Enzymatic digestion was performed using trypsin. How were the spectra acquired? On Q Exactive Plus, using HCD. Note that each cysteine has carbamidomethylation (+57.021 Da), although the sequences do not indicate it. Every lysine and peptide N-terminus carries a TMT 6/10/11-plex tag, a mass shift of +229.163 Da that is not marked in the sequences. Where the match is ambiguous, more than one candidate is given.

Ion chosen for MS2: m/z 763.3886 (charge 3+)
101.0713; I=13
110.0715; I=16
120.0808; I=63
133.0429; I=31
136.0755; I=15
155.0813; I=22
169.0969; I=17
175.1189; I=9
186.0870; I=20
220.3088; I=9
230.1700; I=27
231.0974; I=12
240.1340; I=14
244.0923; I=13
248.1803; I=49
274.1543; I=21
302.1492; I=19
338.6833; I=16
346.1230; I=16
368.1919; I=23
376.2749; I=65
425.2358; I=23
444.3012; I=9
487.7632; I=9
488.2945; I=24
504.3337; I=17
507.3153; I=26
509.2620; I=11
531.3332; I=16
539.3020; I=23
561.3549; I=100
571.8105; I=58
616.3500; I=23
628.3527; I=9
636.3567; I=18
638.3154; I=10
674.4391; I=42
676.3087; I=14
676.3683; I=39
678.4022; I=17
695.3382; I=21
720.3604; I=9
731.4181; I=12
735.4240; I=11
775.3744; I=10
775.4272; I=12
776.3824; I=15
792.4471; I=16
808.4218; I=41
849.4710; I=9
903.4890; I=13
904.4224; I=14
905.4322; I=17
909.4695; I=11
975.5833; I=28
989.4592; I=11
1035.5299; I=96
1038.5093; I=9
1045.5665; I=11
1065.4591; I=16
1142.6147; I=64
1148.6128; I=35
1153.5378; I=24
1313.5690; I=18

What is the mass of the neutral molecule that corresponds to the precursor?
With 1.00728 as the proton mass, (m/z − 1.00728) × 3 = 2287.144 Da.

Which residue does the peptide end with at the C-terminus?
Lysine (K)

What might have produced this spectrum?
MGGYGITEDCPGFLGQK
ID confidence: 99%

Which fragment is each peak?
101.0713 = imm. Q | 120.0808 = imm. F | 133.0429 = imm. C(cam) | 136.0755 = imm. Y | 230.1700 = tag ion | 302.1492 = int(PGF) | 346.1230 = int(TED) | 376.2749 = y1 | 488.2945 = y7^2 | 504.3337 = y2 | 561.3549 = y3 | 638.3154 = b4 | 674.4391 = y4 | 695.3382 = b5 | 808.4218 = b6 | 909.4695 = b7 | 975.5833 = y7 | 1038.5093 = b8 | 1153.5378 = b9 | 1313.5690 = b10